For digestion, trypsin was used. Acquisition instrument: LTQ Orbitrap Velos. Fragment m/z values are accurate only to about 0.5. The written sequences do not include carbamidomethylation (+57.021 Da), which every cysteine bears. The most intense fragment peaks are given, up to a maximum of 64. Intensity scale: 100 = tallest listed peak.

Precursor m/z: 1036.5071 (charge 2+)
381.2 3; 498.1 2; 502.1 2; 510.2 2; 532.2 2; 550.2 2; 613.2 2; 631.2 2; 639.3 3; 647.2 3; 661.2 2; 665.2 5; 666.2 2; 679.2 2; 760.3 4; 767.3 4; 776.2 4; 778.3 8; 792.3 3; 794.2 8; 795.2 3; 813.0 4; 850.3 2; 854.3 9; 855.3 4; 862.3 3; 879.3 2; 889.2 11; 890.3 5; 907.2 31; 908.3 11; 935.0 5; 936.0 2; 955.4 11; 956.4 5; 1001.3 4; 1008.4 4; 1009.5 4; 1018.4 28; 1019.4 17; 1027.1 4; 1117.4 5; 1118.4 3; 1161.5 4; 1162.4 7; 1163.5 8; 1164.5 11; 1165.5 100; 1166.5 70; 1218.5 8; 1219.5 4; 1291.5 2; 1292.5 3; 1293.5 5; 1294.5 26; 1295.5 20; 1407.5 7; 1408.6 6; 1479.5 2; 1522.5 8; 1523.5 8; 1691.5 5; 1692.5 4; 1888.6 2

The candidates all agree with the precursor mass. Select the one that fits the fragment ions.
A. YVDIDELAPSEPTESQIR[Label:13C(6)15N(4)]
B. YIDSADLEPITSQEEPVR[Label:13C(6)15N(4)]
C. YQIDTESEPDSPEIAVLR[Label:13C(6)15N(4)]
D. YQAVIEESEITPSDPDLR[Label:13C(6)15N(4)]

Result: B, YIDSADLEPITSQEEPVR[Label:13C(6)15N(4)]. Series b and y, matched ions: 2 for A, 17 for B, 2 for C and 4 for D.

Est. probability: 0.99
Interpreted peaks:
y3	381.2
y4	510.2
y5	639.3
y6	767.3
y7	854.3
y8	955.4
y10	1165.5
y11	1294.5
y12	1407.5
y13	1522.5
b5	550.2
b6	665.2
b7	778.3
b8	907.2
b10	1117.4
b11	1218.5
b15	1691.5
b5-H2O	532.2
b6-H2O	647.2
b7-H2O	760.3
b8-H2O	889.2
a8	879.3
b6 iso1	666.2
y7 iso1	855.3
b8 iso1	908.3
y8 iso1	956.4
b10 iso1	1118.4
y10 iso1	1166.5
b11 iso1	1219.5
y11 iso1	1295.5
y12 iso1	1408.6
y13 iso1	1523.5
b15 iso1	1692.5